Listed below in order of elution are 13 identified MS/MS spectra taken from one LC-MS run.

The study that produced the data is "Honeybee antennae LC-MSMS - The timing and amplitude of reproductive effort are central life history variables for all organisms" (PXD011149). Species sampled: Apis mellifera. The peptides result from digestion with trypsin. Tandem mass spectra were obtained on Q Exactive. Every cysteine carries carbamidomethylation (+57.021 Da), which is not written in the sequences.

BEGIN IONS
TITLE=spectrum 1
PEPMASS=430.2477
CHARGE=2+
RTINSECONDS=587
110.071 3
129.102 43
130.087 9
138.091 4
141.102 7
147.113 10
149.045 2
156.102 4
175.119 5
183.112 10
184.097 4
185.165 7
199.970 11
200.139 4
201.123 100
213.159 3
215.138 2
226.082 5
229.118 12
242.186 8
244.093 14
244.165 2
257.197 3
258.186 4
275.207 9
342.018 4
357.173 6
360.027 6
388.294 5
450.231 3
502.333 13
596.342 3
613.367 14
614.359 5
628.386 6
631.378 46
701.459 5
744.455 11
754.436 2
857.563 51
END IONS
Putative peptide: DLENLKK
Match confidence: fairly high
Matched intensity: 66%
Assigned peaks: 129.102 y1-H2O; 130.087 y1-NH3; 147.113 y1; 201.123 a2; 226.082 int(EN-H2O); 229.118 b2; 242.186 int(LK); 244.093 int(EN); 257.197 y2-H2O; 275.207 y2; 388.294 y3; 502.333 y4; 613.367 y5-H2O; 614.359 y5-NH3; 631.378 y5; 744.455 y6

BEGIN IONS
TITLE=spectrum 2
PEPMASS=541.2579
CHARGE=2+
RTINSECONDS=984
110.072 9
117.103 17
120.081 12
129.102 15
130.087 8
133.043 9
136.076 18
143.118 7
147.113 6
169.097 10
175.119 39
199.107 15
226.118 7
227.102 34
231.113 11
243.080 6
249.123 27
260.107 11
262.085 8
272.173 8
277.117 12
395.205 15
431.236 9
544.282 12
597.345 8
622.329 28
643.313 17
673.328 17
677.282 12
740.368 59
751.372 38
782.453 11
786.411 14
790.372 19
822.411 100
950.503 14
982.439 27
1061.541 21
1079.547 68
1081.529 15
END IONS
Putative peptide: VCAENIYGR
Match confidence: high
Matched intensity: 36%
Assigned peaks: 133.043 Imm-C(cam); 136.076 Imm-Y; 175.119 y1; 260.107 b2; 395.205 y3; 622.329 y5; 751.372 y6; 822.411 y7; 982.439 y8

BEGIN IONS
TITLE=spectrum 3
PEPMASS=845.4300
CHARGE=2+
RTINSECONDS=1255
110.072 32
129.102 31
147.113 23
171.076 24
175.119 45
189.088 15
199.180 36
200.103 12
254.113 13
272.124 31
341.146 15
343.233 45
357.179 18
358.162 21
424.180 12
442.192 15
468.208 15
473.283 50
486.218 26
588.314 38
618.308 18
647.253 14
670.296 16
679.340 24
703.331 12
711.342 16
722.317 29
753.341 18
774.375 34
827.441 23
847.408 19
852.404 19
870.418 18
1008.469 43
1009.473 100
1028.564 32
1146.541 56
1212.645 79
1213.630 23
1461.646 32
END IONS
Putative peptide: TSTSTPSPSSDVTVPVK
Match confidence: fairly high
Matched intensity: 29%
Assigned peaks: 129.102 y1-H2O; 147.113 y1; 171.076 b2-H2O; 189.088 b2; 272.124 b3-H2O; 343.233 y3; 486.218 int(PSSDV); 827.441 y8-NH3; 1028.564 y10; 1212.645 y12

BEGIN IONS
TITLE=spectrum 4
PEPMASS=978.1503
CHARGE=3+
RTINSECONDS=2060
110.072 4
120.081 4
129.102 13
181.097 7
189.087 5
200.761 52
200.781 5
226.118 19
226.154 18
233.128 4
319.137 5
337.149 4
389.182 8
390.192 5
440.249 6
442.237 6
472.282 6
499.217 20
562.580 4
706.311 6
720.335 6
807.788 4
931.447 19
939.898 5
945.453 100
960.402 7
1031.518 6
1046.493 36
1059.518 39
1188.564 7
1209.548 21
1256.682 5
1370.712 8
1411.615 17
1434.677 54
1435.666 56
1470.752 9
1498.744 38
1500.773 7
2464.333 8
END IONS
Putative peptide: STPRPTYQQPTIQPQYTPQYNNPGR
Match confidence: fairly high
Matched intensity: 58%
Assigned peaks: 189.087 b2; 226.118 int(QP); 440.249 int(QPTI); 442.237 b4; 720.335 y6; 931.447 b8; 945.453 y8; 1031.518 a9; 1046.493 y9; 1059.518 b9; 1188.564 b20++; 1209.548 y10; 1370.712 b12; 1434.677 y12; 1470.752 a13; 1498.744 b13

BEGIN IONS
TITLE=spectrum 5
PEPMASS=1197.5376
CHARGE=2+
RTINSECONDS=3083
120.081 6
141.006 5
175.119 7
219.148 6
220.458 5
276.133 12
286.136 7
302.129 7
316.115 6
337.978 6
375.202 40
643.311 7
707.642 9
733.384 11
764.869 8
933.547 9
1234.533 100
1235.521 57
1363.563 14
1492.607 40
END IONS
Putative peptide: VFQVGEEIEEPECDQSTEIR
Match confidence: fairly high
Matched intensity: 69%
Assigned peaks: 120.081 Imm-F; 175.119 y1; 219.148 a2; 276.133 int(FQ); 316.115 int(GEE); 375.202 b3; 643.311 b6-NH3; 733.384 y6; 1234.533 y10; 1363.563 y11; 1492.607 y12

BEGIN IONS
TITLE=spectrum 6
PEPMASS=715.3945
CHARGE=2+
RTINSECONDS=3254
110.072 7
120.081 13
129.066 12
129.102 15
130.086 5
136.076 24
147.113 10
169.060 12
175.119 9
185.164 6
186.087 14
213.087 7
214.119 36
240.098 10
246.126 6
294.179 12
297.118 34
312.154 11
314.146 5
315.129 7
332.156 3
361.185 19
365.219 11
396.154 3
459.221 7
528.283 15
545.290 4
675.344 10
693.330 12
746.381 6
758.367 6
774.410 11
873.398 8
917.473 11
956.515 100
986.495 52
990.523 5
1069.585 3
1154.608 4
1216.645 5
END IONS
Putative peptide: VNFLPLQQEVSR
Match confidence: high
Matched intensity: 34%
Assigned peaks: 120.081 Imm-F; 175.119 y1; 214.119 b2; 361.185 b3; 746.381 y6; 956.515 y8; 1069.585 b9
Probably mixed in: EGQQPDVFYAFK, charge 2, m/z 714.84; its peaks: 147.113 y1; 294.179 y2; 315.129 b3; 365.219 y3; 528.283 y4; 986.495 y8

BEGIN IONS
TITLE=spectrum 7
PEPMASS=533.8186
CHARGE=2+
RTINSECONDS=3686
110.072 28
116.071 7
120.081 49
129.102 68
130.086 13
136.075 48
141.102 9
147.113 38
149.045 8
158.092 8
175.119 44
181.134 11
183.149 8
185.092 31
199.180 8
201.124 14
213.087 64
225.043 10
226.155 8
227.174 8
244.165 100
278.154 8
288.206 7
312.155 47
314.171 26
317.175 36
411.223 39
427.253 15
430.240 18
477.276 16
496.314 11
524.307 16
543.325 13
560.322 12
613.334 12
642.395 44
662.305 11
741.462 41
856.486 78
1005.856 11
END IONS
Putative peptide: IPDVVLWPK
Match confidence: high
Matched intensity: 57%
Assigned peaks: 129.102 y1-H2O; 130.086 y1-NH3; 147.113 y1; 183.149 a2; 226.155 y2-H2O; 244.165 y2; 312.155 int(PDV); 314.171 int(DVV); 411.223 int(PDVV); 427.253 int(DVVL); 430.240 y3; 477.276 y8++; 496.314 a5; 524.307 b5; 543.325 y4; 642.395 y5; 741.462 y6; 856.486 y7

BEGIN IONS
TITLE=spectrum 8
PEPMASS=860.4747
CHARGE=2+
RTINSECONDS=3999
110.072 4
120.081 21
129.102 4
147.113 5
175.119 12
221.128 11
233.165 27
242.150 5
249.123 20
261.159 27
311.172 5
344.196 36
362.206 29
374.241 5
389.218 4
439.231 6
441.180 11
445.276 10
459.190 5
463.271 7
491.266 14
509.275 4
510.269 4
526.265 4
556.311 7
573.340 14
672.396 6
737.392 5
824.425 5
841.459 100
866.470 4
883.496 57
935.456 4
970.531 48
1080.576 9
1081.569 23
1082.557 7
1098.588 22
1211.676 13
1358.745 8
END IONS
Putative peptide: FLTFIQSPNVQANLK
Match confidence: high
Matched intensity: 73%
Assigned peaks: 120.081 Imm-F; 129.102 y1-H2O; 147.113 y1; 221.128 int(TF-CO); 233.165 a2; 242.150 int(IQ); 249.123 int(TF); 261.159 b2; 311.172 int(PNV); 344.196 b3-H2O; 362.206 b3; 374.241 y3; 389.218 int(FIQ); 439.231 int(PNVQ); 445.276 y4; 491.266 b4-H2O; 509.275 b4; 510.269 int(PNVQA); 556.311 y5-NH3; 573.340 y5; 672.396 y6; 866.470 y8-NH3; 883.496 y8; 970.531 y9; 1080.576 y10-H2O; 1081.569 y10-NH3; 1098.588 y10; 1211.676 y11; 1358.745 y12

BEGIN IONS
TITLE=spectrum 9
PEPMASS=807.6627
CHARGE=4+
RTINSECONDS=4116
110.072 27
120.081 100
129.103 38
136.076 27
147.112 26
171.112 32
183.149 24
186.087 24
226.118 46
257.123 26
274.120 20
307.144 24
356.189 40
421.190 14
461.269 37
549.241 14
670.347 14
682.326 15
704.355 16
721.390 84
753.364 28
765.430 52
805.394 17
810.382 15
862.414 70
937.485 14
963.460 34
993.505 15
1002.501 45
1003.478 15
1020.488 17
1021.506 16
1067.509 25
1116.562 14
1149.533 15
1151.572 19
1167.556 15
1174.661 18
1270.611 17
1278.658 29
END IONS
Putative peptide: VAGQVSQPLTTAQFHPDGLIFGTGTQDSQVK
Match confidence: fairly high
Matched intensity: 55%
Assigned peaks: 110.072 Imm-H; 120.081 Imm-F; 129.103 y1-H2O; 147.112 y1; 171.112 b2; 186.087 int(GQ); 226.118 int(QP); 257.123 int(AGQ); 356.189 b4; 461.269 y4; 670.347 b7; 704.355 y6; 805.394 y7; 862.414 y8; 963.460 y9; 1003.478 y10-NH3; 1020.488 y10; 1149.533 y11-H2O; 1167.556 y11; 1270.611 y24-H2O++

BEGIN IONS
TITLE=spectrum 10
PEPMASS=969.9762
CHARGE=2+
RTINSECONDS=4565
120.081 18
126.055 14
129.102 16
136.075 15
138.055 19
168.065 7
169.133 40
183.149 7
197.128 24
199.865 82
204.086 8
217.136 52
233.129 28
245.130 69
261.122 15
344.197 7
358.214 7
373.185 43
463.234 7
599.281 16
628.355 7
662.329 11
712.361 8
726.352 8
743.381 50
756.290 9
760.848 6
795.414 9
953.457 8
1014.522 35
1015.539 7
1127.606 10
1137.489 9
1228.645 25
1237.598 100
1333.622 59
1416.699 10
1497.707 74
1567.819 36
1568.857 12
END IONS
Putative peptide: IMLFTPVCSDLAQANMK
Match confidence: fairly high
Matched intensity: 27%
Assigned peaks: 120.081 Imm-F; 129.102 y1-H2O; 217.136 a2; 245.130 b2; 261.122 y2-NH3; 358.214 b3; 463.234 y4; 662.329 y6; 1137.489 y10; 1333.622 y12

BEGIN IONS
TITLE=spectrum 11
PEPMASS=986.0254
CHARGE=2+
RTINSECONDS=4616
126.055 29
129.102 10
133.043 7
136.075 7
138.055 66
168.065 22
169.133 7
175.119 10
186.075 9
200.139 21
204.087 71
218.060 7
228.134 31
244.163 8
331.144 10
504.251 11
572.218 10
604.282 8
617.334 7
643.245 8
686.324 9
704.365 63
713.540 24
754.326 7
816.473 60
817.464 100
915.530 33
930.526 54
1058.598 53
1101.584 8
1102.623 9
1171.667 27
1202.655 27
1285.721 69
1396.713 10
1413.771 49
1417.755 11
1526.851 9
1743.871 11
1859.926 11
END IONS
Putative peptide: NLGCLQNLQLLSLQSNR
Match confidence: high
Matched intensity: 54%
Assigned peaks: 133.043 Imm-C(cam); 175.119 y1; 200.139 a2; 218.060 int(GC); 228.134 b2; 331.144 int(LGC); 504.251 y4; 617.334 y5; 686.324 b6; 704.365 y6; 817.464 y7; 930.526 y8; 1058.598 y9; 1171.667 y10; 1285.721 y11; 1413.771 y12; 1526.851 y13

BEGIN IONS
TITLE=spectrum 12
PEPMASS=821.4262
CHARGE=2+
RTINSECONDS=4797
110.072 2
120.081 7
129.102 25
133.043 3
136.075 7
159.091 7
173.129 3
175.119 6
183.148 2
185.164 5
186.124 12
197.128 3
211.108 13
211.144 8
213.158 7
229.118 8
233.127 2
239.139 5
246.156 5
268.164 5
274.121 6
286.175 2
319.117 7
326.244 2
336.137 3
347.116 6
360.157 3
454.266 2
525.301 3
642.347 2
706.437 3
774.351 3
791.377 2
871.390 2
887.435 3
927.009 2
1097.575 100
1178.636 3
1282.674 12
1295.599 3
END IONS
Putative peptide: (ac)-SVMGKPILYSYWR
Match confidence: high
Matched intensity: 61%
Assigned peaks: 136.075 Imm-Y; 159.091 Imm-W; 175.119 y1; 183.148 int(PI-CO); 186.124 int(GK); 211.108 b2-H2O; 211.144 int(PI); 229.118 b2; 360.157 b3; 774.351 y5; 887.435 y6; 1097.575 y8; 1282.674 y10

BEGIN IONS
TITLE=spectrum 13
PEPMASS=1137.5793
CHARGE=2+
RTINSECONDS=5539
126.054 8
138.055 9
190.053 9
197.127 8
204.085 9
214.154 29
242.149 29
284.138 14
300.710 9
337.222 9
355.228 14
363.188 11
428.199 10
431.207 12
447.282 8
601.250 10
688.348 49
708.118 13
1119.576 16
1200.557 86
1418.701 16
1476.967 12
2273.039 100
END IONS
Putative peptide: QILAPWFFAPASEQPEVSEK
Match confidence: fairly high
Matched intensity: 55%
Assigned peaks: 214.154 a2; 242.149 b2; 284.138 int(PW); 337.222 b3-H2O; 355.228 b3; 363.188 y3; 431.207 int(PWF); 688.348 y6; 1200.557 y11; 1418.701 y13